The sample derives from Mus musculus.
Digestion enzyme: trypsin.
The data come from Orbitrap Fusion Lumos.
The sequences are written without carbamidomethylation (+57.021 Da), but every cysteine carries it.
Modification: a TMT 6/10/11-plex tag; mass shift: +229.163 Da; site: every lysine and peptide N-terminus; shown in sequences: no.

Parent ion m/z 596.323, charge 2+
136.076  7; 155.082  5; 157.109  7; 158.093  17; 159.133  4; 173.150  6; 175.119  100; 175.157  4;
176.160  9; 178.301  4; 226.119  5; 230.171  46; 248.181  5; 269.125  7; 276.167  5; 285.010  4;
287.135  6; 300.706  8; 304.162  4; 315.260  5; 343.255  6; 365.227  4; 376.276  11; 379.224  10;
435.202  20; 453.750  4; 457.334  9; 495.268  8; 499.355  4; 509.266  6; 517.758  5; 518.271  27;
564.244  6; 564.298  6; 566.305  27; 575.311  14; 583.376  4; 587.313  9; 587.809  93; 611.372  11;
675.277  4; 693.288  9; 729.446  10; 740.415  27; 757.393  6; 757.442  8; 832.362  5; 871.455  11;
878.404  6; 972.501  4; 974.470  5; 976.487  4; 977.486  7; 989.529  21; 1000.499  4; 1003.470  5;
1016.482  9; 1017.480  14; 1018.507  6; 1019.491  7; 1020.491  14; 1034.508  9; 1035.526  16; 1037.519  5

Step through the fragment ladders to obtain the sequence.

A precursor at m/z 596.323 with charge 2+ means a neutral mass of 1190.631 Da.

y ladder from the C-terminus, baseline water + proton = 19.018:
y1 175.119: +156.101 = R
y2 304.162: +129.043 = E
y3 435.202: +131.040 = M
y4 564.244: +129.042 = E
y5 693.288: +129.044 = E
From the last y ion up to MH+: 498.35 = maybe L/I + R, after taking off the terminal +229.16; order not shown

b series from the N-terminal end, starting value H+ (1.007):
b1 343.255: +342.248 = L/I with the terminal +229.16
b2 499.355: +156.100 = R
b4 757.442: +258.087 = perhaps E + E
How far from the last b ion to MH+ minus water? 416.19 = a gap, not read here

Calculated mass 1190.628 Da; matched peptide LREEMER. Caveat: nothing in these steps tells L from I.

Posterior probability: 99%
Interpreted peaks: y1-H2O at 157.109, y1-NH3 at 158.093, y1 at 175.119, intact tag at 230.171, y2-NH3 at 287.135, y2 at 304.162, a1 at 315.260, b1 at 343.255, b4^2+ at 379.224, y3 at 435.202, b2 at 499.355, b6^2+ at 509.266, y4 at 564.244, precursor-H2O^2+ at 587.313, precursor-NH3^2+ at 587.809, b3-NH3 at 611.372, y5-H2O at 675.277, y5 at 693.288, a4 at 729.446, b4-NH3 at 740.415, b4 at 757.442, y6-NH3 at 832.362, b5-NH3 at 871.455, b6-NH3 at 1000.499